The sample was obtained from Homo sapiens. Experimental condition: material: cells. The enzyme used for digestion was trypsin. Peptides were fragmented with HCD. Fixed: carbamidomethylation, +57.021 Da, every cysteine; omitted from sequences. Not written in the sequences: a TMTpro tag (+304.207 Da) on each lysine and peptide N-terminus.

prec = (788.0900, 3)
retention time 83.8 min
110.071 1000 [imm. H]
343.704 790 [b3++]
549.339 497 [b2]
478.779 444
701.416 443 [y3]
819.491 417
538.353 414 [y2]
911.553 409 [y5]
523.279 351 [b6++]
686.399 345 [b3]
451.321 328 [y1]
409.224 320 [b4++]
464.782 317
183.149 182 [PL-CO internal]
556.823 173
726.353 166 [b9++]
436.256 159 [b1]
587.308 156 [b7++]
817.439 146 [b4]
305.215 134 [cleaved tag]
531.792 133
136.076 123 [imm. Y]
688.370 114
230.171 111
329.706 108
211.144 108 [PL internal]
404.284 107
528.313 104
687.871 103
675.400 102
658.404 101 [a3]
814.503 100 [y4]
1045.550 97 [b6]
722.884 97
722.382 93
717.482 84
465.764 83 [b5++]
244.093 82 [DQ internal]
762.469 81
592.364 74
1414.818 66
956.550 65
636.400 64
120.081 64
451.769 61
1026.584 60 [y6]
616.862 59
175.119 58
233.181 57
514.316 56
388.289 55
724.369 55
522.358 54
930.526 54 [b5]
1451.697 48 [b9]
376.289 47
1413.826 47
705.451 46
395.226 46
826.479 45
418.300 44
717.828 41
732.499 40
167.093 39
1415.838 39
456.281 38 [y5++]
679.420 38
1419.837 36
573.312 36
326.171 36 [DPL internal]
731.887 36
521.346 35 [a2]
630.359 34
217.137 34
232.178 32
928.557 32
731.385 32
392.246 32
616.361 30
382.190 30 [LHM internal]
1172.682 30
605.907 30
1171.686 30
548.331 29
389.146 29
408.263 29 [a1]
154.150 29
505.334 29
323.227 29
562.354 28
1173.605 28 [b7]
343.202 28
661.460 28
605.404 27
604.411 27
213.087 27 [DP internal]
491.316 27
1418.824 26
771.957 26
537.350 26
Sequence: MLHMIDQYDPLYSK
Est. probability: 0.99
Alternative assignments: none close
PTMs: only the fixed ones; Molecular formula: C95[13C]14H170N20[15N]4O29S2; Theoretical neutral mass: 2361.2358 Da; Explained intensity: 60%; Backbone bonds with an ion: 13 of 13; Protein: Volume-regulated anion channel subunit LRRC8C (LRRC8C, Q8TDW0); Protein positions: 373-386; Species: Homo sapiens; Measured neutral mass: 2361.248 Da